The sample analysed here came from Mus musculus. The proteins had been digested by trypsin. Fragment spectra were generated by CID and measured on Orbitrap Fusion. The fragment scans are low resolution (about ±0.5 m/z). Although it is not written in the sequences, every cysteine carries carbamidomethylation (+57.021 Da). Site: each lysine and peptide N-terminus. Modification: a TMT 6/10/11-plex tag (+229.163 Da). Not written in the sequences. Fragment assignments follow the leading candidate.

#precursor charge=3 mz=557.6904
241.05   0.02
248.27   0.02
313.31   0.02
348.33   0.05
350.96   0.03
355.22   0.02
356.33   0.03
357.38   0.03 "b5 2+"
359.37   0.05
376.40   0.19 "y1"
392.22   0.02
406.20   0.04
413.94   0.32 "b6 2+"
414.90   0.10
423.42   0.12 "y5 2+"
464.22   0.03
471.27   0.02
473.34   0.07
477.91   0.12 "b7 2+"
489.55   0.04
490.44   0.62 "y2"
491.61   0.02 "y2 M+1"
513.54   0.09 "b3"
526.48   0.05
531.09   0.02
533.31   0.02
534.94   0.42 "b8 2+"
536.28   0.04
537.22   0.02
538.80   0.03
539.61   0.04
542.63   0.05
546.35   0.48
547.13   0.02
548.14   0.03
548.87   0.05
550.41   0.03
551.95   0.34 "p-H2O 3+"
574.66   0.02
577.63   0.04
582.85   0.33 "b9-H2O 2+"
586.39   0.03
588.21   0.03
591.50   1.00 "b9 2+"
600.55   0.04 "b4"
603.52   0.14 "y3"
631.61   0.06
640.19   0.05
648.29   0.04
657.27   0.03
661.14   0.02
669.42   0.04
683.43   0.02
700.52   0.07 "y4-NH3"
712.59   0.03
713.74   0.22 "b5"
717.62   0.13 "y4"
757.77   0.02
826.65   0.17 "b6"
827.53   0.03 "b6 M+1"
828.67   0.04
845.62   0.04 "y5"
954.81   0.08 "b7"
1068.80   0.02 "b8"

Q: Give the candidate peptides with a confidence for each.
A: ALVSLLQNLNK
Confidence in the match: 0.99

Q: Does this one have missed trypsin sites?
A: Zero missed sites.

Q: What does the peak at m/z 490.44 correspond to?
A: The annotation at m/z 490.44 is y2, which stands for the last 2 residues (NK), charge 1+.

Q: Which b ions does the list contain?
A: b3, b4, b5, b6, b7, b8 and b9.